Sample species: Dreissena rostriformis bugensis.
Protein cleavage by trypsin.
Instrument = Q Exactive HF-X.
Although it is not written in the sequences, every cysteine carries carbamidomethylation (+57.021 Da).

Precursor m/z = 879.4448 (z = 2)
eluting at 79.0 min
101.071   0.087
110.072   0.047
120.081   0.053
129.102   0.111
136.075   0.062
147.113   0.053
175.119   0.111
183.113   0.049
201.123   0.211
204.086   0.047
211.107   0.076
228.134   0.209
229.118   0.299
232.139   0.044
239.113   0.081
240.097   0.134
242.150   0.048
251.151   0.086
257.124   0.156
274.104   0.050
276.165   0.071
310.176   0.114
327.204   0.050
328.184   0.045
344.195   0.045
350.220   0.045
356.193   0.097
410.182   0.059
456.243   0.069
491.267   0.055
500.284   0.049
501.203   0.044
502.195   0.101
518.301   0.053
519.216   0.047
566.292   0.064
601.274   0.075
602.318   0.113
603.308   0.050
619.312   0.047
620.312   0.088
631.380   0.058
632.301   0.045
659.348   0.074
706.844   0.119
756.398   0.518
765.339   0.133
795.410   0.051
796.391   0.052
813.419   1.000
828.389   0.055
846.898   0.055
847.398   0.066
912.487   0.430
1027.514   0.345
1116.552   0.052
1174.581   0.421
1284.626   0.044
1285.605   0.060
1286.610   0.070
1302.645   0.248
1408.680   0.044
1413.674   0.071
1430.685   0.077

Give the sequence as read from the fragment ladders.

The precursor has m/z 879.4448 and charge 2+, which gives a neutral mass of 1756.875 Da.

y ions read from the C-terminal end; the starting point is water plus a proton (19.018):
y1 175.119: +156.101 = R
y2 276.165: +101.046 = T
y? 602.318: +326.153 = a gap that this step does not resolve
y? 659.348: +57.030 = G
y? 756.398: +97.050 = P
y? 813.419: +57.021 = G
y? 912.487: +99.068 = V
y? 1027.514: +115.027 = D
y? 1174.581: +147.067 = F
y? 1302.645: +128.064 = Q
y? 1430.685: +128.040 = Q
Delta (MH+ - last y): 327.20 = a gap that this step does not resolve

b ladder (N-terminus first), start = proton (1.007):
b2 229.118: +228.111 = a gap that fits D + L/I, or E + V, or M + P (order open)
b3 328.184: +99.066 = V
b4 456.243: +128.059 = Q

That gives (228.111 Da)VQQFDVGPG(326.153 Da)TR; these steps do not settle the rest.

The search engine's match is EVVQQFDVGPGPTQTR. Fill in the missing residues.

EV weighs 228.111, for the gap of 228.111.
PTQ weighs 326.159, for the gap of 326.153.
The whole peptide comes to 1756.874 Da, against 1756.875 measured.

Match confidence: 0.99
Interpreted peaks: 813.419 = y8 | 756.398 = y7 | 912.487 = y9 | 1174.581 = y11 | 1027.514 = y10 | 229.118 = b2 | 1302.645 = y12 | 201.123 = a2 | 228.134 = int(VQ) | 257.124 = int(QQ) | 706.844 = y13-H2O++ | 310.176 = b3-H2O | 602.318 = y5 | 175.119 = y1 | 356.193 = int(VQQ) | 101.071 = Q immonium | 1430.685 = y13 | 211.107 = b2-H2O | 659.348 = y6 | 276.165 = y2 | 1413.674 = y13-NH3 | 1286.610 = y12-NH3 isotope | 456.243 = b4 | 566.292 = b5-H2O | 1285.605 = y12-NH3 | 828.389 = b7-H2O | 120.081 = F immonium | 796.391 = y8-NH3 | 795.410 = y8-H2O | 327.204 = int(VVQ) | 519.216 = int(QQFD) | 328.184 = b3 | 1284.626 = y12-H2O